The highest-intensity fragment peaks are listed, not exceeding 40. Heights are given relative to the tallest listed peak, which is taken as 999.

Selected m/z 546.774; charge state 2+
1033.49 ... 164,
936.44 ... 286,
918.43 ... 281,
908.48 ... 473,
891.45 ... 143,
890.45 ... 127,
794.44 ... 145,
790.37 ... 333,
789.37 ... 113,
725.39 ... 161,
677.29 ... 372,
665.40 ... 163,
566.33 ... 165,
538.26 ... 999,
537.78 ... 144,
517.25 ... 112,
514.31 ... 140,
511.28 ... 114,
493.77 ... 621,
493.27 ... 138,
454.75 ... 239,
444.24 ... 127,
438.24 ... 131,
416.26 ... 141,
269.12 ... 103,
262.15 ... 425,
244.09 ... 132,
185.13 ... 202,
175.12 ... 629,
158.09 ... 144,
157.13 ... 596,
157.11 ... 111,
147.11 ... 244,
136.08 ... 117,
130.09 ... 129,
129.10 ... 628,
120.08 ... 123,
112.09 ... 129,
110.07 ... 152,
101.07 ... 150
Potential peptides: {"RFEDELQR": 0.99}
Modified residues: none; Explained intensity: 39%; Bonds covered: 5 of 7; Observed mass: 1091.533 Da; Order not fixed by the main ion series: E3-E5
Peak annotations:
538.26 precursor-17^2+
175.12 y1
677.29 b5
790.37 b6
936.44 y7
918.43 b7
101.07 imm. Q
158.09 y1-17
416.26 y3
112.09 imm. R-17
120.08 imm. F
789.37 y6
157.11 y1-18
Probably mixed in: ALNEVKSFGK (2+, m/z 546.81): y1 147.11, b2 185.13, y4 438.24, y5 566.33, y6 665.40, y7 794.44, y8 908.48

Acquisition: Enzymatic digestion was performed using trypsin. How were the spectra acquired? On Orbitrap Exploris 480, using HCD.